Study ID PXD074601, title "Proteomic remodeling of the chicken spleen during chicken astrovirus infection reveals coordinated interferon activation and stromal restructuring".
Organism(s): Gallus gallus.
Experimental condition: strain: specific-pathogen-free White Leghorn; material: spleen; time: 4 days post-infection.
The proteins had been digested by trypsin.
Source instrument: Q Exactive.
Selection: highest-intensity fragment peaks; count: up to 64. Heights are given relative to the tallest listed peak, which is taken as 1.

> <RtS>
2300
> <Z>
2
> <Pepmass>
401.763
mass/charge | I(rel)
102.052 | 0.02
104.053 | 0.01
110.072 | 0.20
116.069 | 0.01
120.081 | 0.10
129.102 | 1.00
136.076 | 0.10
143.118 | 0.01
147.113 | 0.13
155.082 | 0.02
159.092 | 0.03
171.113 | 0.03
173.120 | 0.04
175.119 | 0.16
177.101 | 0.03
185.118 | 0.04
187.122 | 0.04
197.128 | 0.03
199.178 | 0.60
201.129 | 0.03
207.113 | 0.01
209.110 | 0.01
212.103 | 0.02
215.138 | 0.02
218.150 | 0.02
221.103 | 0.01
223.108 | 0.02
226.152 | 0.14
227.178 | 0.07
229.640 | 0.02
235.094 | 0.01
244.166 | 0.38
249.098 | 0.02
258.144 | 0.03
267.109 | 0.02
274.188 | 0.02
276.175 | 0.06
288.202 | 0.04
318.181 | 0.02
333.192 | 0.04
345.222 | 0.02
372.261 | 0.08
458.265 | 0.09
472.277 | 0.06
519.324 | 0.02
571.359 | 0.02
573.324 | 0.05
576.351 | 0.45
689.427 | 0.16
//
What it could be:
#1 IIGFKPK (confident, 99%)
Cleavages seen: 6 of 6 | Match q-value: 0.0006 | Protein: Sodium/potassium-transporting ATPase subunit beta-1 (ATP1B1, P08251) | Residues: 184-190 | Precursor neutral mass: 801.511 Da | Residues the ladder does not order: none
Fragment ions: F immonium (120.081) | y(1)-H2O (129.102) | internal IG-CO (143.118) | y(1) (147.113) | internal IG (171.113) | a(2) (199.178) | b(2) (227.178) | y(2) (244.166) | internal IGF (318.181) | internal GFK (333.192) | y(6) 2+ (345.222) | y(3) (372.261) | y(4) (519.324) | y(5) (576.351)